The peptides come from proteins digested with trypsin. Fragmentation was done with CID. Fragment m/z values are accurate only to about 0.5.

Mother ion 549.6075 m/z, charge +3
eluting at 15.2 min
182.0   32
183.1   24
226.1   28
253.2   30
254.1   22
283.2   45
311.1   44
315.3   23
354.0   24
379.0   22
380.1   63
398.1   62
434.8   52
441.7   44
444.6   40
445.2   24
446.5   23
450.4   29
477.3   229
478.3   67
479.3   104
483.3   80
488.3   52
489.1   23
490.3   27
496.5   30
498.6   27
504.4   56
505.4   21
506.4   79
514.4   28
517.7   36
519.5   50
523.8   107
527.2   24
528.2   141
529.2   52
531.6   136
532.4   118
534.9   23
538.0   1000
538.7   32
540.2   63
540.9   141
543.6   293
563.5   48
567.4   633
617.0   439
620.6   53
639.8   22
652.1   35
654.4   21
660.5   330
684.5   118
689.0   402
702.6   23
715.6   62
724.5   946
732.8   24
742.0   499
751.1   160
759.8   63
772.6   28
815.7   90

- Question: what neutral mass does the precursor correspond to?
  Result 1645.801 Da; calc: (m/z − 1.00728) × 3.

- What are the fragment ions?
  488.3 is y_8++, 523.8 is y_9++, 567.4 is y_10++, 617.0 is y_11++, 660.5 is y_12++, 689.0 is y_13++, 724.5 is y_14++, 483.3 is y_14+++, 514.4 is b_6, 479.3 is y_8-H2O++, 684.5 is b_14-H2O++, 742.0 is b_15-H2O++, 751.1 is b_15++ or y_15-H2O++, 543.6 is precursor-H2O+++

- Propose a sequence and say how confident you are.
  QAAGSVSASVRENQDK (very high, 99%)

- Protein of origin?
  UPF0478 protein YtxG (ytxG, P40779), residues 99 to 114.

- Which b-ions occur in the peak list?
  b6.

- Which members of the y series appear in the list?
  y8, y9, y10, y11, y12, y13 and y14.